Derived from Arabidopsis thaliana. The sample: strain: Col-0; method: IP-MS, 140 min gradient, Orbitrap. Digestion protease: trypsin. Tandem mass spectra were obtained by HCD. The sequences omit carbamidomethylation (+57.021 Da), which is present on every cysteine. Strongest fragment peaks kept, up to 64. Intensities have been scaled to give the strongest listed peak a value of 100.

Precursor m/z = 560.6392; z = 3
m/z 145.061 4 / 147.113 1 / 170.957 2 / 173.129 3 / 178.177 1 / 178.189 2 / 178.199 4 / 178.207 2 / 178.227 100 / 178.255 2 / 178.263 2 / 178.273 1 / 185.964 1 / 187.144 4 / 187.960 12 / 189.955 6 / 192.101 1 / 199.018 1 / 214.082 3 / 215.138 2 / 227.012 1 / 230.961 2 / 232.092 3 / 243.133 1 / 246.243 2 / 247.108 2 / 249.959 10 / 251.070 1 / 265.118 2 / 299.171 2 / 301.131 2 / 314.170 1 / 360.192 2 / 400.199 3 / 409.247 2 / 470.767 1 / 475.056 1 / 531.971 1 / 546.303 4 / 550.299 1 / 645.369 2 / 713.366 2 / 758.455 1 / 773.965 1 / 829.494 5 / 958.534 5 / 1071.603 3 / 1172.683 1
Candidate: SGSLYTLEALVHYVK
Assignment confidence: almost certain, 99%
Also possible: n/a
Molecular formula: C78H122N18O23
Calculated mass: 1678.8930 Da
Precursor error: +1.6 ppm
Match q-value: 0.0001
Fragment ions:
  145.061 b(2)
  147.113 y(1)
  214.082 b(3)-H2O
  232.092 b(3)
  409.247 y(3)
  470.767 y(8)-H2O++
  546.303 y(4)
  645.369 y(5)
  758.455 y(6)
  829.494 y(7)
  958.534 y(8)